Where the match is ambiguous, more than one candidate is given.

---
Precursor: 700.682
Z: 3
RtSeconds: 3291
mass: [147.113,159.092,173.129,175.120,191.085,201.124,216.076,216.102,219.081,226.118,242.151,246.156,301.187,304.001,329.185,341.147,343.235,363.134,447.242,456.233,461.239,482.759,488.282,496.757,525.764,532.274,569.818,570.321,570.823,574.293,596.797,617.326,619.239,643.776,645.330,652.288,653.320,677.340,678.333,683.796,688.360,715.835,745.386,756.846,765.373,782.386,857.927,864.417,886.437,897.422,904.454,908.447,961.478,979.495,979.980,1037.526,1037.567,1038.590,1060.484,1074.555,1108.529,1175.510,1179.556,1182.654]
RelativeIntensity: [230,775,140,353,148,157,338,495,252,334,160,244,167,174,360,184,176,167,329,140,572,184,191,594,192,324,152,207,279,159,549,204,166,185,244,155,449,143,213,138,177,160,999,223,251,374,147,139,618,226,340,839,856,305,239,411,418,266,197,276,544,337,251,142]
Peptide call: AAWGK(cam)VGGHAAEYGAEALER
Certainty: good, 90%
Could also be: none
Formula: C92H138N28O29; Matched intensity: 46%; Cleavages seen: 14 of 19; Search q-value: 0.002; Observed mass: 2099.024 Da; Order taken from the database: G7-H9, A17-E19
What each peak is:
y1	175.120
y4	488.282
y5	617.326
y6	688.360
y7	745.386
y8	908.447
y10	1108.529
y11	1179.556
y14++	715.835
y15++	765.373
y16++	857.927
y17++	886.437
y18++	979.495
y18+++	653.320
b9++	461.239
b10++	496.757
b11++	532.274
b12++	596.797
b13++	678.333
b9-NH3	904.454
imm. W	159.092

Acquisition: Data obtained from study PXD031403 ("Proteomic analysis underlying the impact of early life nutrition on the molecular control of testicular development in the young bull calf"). Species: Bos taurus. Digestion was done with trypsin. Fragment spectra were generated by HCD and measured on Q Exactive.